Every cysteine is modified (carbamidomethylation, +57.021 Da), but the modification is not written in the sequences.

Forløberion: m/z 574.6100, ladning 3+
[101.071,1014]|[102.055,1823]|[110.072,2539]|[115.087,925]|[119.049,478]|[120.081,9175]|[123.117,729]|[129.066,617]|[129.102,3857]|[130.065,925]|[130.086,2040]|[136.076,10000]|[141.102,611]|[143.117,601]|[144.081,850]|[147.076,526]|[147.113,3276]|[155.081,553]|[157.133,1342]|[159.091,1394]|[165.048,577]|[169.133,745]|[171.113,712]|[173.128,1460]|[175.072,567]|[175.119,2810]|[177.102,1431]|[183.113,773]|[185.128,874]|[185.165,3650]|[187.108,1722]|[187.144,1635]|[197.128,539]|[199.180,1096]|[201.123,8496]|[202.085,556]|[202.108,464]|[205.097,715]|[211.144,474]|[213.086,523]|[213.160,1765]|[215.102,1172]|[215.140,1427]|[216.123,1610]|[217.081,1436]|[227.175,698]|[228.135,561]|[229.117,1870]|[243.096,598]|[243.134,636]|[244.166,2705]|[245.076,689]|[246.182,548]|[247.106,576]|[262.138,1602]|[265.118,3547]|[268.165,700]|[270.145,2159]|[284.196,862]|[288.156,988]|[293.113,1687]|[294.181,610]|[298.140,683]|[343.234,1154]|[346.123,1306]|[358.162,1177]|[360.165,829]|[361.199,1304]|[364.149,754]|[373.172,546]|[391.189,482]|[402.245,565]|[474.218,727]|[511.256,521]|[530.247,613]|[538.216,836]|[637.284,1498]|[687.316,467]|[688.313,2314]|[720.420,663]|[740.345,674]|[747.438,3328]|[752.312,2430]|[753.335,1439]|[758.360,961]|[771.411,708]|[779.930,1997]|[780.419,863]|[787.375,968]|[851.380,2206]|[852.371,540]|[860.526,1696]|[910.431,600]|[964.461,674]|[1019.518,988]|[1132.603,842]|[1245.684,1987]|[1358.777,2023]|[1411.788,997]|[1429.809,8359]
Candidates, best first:
1. DLTDELALVDVM(+15.99)EDK (prob. 99%)
Formula: C72H120N16O30S; Calculated mass: 1720.8077 Da; Error: +0.3 ppm; Matched intensity: 26%; Bond coverage: 9 of 14; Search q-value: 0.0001; From protein: L-lactate dehydrogenase A chain (ldha, Q9PVK5); Protein positions: 44-58; Measured neutral mass: 1720.808 Da; Residues the ladder does not order: D1-L2, T3-L6, M12-E13
Fragment ions:
| m/z | ion |
|---|---|
| 201.123 | a2 |
| 129.102 | y1-18 |
| 147.113 | y1 |
| 752.312 | y6 |
| 688.313 | y12-17^2 |
| 851.380 | y7 |
| 130.086 | y1-17 |
| 229.117 | b2 |
| 102.055 | imm(E) |
| 262.138 | y2 |
| 637.284 | y5 |
| 346.123 | TDE internal |
| 358.162 | DEL internal |
| 758.360 | b7 |
| 284.196 | ALV internal |
| 538.216 | y4 |
| 474.218 | y8-17^2 |
| 740.345 | b7-18 |
| 964.461 | y8 |
| 373.172 | y3-18 |
| 687.316 | b6 |

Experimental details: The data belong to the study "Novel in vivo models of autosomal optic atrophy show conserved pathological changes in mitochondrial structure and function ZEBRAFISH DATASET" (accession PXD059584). The sample comes from Danio rerio. Conditions of this sample: material: larval heads. Digested with trypsin. The instrument used was Q Exactive. Peaks come from MaxQuant's processed lists, in which most multiply charged fragments are given as 1+.